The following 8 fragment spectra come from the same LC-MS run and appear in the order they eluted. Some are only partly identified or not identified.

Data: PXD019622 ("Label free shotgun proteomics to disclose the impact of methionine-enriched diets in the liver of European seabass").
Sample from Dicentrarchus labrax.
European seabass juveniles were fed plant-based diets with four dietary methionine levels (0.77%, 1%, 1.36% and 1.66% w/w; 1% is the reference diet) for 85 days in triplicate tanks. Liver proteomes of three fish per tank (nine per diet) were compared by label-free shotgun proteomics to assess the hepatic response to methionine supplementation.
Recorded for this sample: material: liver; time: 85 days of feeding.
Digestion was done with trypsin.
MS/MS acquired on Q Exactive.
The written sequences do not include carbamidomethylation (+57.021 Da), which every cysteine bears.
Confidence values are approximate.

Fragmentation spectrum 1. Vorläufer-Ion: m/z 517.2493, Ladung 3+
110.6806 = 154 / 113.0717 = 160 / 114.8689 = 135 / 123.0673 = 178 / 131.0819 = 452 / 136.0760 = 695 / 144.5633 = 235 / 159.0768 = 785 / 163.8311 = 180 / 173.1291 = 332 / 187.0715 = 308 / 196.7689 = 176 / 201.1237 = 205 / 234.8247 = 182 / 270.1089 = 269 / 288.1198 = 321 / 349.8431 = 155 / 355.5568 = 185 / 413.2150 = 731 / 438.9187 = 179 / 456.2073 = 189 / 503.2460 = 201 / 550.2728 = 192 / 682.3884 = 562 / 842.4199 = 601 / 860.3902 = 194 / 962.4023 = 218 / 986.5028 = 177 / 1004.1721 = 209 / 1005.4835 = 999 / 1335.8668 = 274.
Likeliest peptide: ASGETVYCGLVHEK
Estimated probability: 0.90
Could also be: none in contention
Precursor error: +1.2 ppm | Neutral mass: 1548.726 Da
Ion assignments:
110.6806 = 154 none / 113.0717 = 160 none / 114.8689 = 135 none / 123.0673 = 178 none / 131.0819 = 452 a2 / 136.0760 = 695 imm(Y) / 144.5633 = 235 none / 159.0768 = 785 b2 / 163.8311 = 180 none / 173.1291 = 332 internal-TV-CO / 187.0715 = 308 internal-GE / 196.7689 = 176 none / 201.1237 = 205 internal-TV / 234.8247 = 182 none / 270.1089 = 269 internal-GET-H2O / 288.1198 = 321 internal-GET / 349.8431 = 155 none / 355.5568 = 185 none / 413.2150 = 731 y3 / 438.9187 = 179 none / 456.2073 = 189 none / 503.2460 = 201 y8++ / 550.2728 = 192 none / 682.3884 = 562 y6 / 842.4199 = 601 y7 / 860.3902 = 194 none / 962.4023 = 218 none / 986.5028 = 177 none / 1004.1721 = 209 none / 1005.4835 = 999 y8 / 1335.8668 = 274 none.

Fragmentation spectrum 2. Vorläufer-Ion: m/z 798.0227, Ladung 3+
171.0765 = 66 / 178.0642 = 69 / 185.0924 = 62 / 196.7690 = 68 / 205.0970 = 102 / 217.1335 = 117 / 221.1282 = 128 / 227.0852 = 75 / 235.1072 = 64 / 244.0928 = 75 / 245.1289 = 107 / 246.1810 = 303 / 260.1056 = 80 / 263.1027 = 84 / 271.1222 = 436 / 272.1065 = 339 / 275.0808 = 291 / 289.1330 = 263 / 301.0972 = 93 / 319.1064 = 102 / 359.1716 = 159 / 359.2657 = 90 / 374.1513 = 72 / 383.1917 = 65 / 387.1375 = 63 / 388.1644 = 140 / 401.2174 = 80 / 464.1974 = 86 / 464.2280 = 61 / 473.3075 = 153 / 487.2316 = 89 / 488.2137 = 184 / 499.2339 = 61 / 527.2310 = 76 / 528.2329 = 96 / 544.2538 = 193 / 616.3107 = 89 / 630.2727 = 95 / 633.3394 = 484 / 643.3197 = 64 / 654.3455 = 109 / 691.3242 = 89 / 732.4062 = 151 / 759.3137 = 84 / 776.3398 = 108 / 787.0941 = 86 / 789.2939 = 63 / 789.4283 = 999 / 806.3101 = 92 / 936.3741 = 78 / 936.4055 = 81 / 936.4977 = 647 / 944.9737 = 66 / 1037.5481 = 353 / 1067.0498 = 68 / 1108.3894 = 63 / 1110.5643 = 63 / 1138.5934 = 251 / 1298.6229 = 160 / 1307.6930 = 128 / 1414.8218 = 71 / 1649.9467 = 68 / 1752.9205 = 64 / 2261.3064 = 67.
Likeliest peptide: no peptide assigned
Neutral mass: 2391.046 Da

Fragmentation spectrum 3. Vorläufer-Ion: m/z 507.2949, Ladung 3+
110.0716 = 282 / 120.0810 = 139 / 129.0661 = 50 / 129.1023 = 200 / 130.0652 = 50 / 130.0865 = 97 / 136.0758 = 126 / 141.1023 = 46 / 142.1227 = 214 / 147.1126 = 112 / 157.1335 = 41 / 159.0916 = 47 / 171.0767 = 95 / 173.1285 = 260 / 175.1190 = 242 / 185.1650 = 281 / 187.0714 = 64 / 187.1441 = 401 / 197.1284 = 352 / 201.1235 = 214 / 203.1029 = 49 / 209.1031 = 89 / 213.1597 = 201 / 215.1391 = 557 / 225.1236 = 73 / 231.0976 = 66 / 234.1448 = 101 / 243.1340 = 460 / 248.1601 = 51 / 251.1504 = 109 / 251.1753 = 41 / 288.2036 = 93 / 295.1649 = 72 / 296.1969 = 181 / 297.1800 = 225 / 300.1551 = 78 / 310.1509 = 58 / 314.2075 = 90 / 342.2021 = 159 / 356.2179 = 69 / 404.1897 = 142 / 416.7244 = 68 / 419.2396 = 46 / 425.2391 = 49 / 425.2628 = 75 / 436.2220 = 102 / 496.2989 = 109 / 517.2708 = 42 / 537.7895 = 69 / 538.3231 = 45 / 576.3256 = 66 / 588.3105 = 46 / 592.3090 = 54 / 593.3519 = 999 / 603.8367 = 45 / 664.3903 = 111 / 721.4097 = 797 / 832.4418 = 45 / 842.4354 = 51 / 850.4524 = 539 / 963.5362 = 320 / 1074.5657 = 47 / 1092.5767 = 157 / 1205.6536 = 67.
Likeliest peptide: no reliable match
Neutral mass: 1518.863 Da

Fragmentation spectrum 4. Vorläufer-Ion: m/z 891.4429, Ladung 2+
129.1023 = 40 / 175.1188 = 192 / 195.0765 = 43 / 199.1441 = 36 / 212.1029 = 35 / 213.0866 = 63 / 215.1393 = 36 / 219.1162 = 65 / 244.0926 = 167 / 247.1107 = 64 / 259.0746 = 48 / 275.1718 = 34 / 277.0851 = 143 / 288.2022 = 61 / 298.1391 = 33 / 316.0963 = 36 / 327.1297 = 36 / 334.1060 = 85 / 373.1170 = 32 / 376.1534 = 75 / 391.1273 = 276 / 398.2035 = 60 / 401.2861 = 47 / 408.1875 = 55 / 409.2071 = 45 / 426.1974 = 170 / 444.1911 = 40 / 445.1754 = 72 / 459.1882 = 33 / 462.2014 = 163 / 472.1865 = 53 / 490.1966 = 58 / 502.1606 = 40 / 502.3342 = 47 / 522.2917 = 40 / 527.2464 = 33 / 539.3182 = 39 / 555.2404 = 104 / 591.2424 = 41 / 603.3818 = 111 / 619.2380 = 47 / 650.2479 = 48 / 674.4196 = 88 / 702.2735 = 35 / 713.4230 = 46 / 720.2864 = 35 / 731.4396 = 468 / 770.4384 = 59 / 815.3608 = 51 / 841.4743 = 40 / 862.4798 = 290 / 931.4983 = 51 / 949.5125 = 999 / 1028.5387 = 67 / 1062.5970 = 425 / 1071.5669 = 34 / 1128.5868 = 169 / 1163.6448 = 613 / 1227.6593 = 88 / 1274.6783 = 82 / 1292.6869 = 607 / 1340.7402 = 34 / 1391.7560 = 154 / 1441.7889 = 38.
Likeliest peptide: unknown
Neutral mass: 1780.871 Da

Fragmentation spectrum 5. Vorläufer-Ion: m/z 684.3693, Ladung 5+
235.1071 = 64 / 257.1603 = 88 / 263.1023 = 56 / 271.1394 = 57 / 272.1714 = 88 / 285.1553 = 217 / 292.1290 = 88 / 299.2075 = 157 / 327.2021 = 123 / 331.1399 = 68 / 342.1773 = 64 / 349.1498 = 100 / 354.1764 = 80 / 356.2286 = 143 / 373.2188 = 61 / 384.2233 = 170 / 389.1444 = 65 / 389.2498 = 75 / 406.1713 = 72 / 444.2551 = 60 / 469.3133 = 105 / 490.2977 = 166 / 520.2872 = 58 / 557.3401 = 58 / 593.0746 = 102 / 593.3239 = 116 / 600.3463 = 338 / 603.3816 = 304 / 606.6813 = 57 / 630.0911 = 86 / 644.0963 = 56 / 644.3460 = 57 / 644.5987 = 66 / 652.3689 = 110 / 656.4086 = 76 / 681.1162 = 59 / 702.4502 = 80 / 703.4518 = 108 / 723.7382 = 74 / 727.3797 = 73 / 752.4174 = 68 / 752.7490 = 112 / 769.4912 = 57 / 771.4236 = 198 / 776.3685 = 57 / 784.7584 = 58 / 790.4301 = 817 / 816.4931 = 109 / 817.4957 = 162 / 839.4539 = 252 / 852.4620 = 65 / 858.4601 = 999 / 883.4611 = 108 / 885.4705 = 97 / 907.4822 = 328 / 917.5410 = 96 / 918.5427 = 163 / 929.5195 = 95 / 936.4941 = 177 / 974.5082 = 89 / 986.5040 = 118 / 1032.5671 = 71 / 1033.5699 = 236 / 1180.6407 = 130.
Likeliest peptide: GGIVGINSFGFGGSNVHVILRPAERPADVAAPSR
Estimated probability: 0.90
Could also be: none in contention
Precursor error: +1.0 ppm | Neutral mass: 3416.810 Da
Ion assignments:
235.1071 = 64 internal-SF / 257.1603 = 88 none / 263.1023 = 56 none / 271.1394 = 57 none / 272.1714 = 88 none / 285.1553 = 217 internal-GIN / 292.1290 = 88 internal-SFG / 299.2075 = 157 a4 / 327.2021 = 123 b4 / 331.1399 = 68 internal-NSF-H2O / 342.1773 = 64 y3-NH3 / 349.1498 = 100 internal-NSF / 354.1764 = 80 none / 356.2286 = 143 a5 / 373.2188 = 61 none / 384.2233 = 170 b5 / 389.1444 = 65 none / 389.2498 = 75 none / 406.1713 = 72 internal-NSFG / 444.2551 = 60 none / 469.3133 = 105 none / 490.2977 = 166 none / 520.2872 = 58 y10++ / 557.3401 = 58 none / 593.0746 = 102 none / 593.3239 = 116 none / 600.3463 = 338 y6 / 603.3816 = 304 none / 606.6813 = 57 y17+++ / 630.0911 = 86 none / 644.0963 = 56 none / 644.3460 = 57 none / 644.5987 = 66 none / 652.3689 = 110 y18+++ / 656.4086 = 76 none / 681.1162 = 59 none / 702.4502 = 80 none / 703.4518 = 108 none / 723.7382 = 74 none / 727.3797 = 73 none / 752.4174 = 68 y21+++ / 752.7490 = 112 y21+++ M+1 / 769.4912 = 57 none / 771.4236 = 198 y22+++ / 776.3685 = 57 none / 784.7584 = 58 none / 790.4301 = 817 y23+++ / 816.4931 = 109 none / 817.4957 = 162 none / 839.4539 = 252 y24+++ / 852.4620 = 65 none / 858.4601 = 999 y25+++ / 883.4611 = 108 y9 / 885.4705 = 97 none / 907.4822 = 328 y26+++ / 917.5410 = 96 none / 918.5427 = 163 none / 929.5195 = 95 none / 936.4941 = 177 y27+++ / 974.5082 = 89 y28+++ / 986.5040 = 118 none / 1032.5671 = 71 b21-H2O++ / 1033.5699 = 236 none / 1180.6407 = 130 none.
Probably co-isolated: GEFDTNVLTLTR/2 at m/z 683.36, with y3 389.25, y4 490.30, y5 603.38, y6 702.45, y7 816.49, y8 917.54

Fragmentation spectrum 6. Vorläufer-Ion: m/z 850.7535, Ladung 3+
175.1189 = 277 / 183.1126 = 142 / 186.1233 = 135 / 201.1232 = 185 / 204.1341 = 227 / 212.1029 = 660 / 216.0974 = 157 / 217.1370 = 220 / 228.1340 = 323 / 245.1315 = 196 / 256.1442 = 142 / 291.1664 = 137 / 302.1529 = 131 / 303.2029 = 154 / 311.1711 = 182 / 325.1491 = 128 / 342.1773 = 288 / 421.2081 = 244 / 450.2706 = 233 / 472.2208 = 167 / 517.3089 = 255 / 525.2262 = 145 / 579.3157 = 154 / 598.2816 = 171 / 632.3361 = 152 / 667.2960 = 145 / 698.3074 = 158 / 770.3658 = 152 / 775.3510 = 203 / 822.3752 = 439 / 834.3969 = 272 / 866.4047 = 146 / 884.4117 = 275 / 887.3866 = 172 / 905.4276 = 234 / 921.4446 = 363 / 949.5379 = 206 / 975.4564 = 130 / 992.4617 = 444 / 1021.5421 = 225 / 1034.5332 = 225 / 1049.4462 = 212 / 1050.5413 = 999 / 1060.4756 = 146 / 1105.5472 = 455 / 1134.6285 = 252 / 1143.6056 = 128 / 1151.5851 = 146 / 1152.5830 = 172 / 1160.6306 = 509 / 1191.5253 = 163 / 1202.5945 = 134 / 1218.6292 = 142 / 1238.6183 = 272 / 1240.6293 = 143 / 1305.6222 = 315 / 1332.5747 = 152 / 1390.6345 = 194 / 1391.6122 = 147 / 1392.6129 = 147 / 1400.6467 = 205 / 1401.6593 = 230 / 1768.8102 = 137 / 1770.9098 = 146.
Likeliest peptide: YGGPPPESVYSGAQPNVGTEIFVGK
Estimated probability: 0.90
Could also be: none in contention
Precursor error: -2.0 ppm | Neutral mass: 2549.239 Da
Ion assignments:
175.1189 = 277 none / 183.1126 = 142 none / 186.1233 = 135 y2-H2O / 201.1232 = 185 none / 204.1341 = 227 y2 / 212.1029 = 660 none / 216.0974 = 157 none / 217.1370 = 220 none / 228.1340 = 323 none / 245.1315 = 196 none / 256.1442 = 142 none / 291.1664 = 137 none / 302.1529 = 131 none / 303.2029 = 154 y3 / 311.1711 = 182 none / 325.1491 = 128 none / 342.1773 = 288 none / 421.2081 = 244 none / 450.2706 = 233 y4 / 472.2208 = 167 b5 / 517.3089 = 255 none / 525.2262 = 145 none / 579.3157 = 154 none / 598.2816 = 171 none / 632.3361 = 152 none / 667.2960 = 145 none / 698.3074 = 158 b7 / 770.3658 = 152 none / 775.3510 = 203 none / 822.3752 = 439 none / 834.3969 = 272 none / 866.4047 = 146 b9-H2O / 884.4117 = 275 b9 / 887.3866 = 172 none / 905.4276 = 234 none / 921.4446 = 363 none / 949.5379 = 206 y9 / 975.4564 = 130 none / 992.4617 = 444 none / 1021.5421 = 225 none / 1034.5332 = 225 none / 1049.4462 = 212 none / 1050.5413 = 999 none / 1060.4756 = 146 none / 1105.5472 = 455 none / 1134.6285 = 252 none / 1143.6056 = 128 y11-NH3 / 1151.5851 = 146 none / 1152.5830 = 172 none / 1160.6306 = 509 y11 / 1191.5253 = 163 b12 / 1202.5945 = 134 none / 1218.6292 = 142 none / 1238.6183 = 272 none / 1240.6293 = 143 none / 1305.6222 = 315 none / 1332.5747 = 152 none / 1390.6345 = 194 b14 / 1391.6122 = 147 none / 1392.6129 = 147 none / 1400.6467 = 205 none / 1401.6593 = 230 none / 1768.8102 = 137 none / 1770.9098 = 146 none.
Probably co-isolated: HFATFGNLSTSAAILGNPLVAEHGK/3 at m/z 851.45, with b7 775.35, y10 1021.54, y11 1134.63, b13 1305.62

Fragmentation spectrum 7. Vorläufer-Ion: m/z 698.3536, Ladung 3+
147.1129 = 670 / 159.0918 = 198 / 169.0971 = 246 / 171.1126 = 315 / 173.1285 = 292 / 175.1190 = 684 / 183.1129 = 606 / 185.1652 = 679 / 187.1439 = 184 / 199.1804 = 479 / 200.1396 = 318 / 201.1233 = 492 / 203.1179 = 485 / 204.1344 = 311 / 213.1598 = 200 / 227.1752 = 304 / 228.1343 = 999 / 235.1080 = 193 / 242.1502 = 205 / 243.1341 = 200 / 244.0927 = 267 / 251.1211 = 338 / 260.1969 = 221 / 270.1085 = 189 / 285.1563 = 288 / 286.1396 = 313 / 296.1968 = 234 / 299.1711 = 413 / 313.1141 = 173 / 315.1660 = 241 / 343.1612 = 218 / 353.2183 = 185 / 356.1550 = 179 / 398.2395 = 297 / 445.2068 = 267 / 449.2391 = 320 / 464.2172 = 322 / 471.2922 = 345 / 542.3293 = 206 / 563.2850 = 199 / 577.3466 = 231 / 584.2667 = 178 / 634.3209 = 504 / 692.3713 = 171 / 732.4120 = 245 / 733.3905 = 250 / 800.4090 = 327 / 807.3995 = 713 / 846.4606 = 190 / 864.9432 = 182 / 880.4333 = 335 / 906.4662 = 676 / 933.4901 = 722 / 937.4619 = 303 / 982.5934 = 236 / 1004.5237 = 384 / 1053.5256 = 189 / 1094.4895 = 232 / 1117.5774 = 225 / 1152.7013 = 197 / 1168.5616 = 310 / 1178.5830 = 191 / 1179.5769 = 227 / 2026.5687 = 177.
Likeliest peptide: unidentified
Neutral mass: 2092.039 Da

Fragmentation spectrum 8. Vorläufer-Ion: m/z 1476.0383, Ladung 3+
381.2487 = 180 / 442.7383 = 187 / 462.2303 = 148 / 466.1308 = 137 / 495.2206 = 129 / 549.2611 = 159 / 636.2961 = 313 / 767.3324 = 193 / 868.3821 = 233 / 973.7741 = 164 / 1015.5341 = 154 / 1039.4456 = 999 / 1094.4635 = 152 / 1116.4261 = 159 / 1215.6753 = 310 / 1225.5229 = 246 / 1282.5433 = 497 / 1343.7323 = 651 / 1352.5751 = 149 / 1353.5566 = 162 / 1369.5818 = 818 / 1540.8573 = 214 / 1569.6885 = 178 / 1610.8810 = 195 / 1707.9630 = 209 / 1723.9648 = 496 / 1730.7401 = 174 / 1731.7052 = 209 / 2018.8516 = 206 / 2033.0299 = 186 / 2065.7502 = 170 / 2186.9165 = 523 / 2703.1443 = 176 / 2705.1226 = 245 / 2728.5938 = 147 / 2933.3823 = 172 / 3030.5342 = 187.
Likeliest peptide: none found
Neutral mass: 4425.093 Da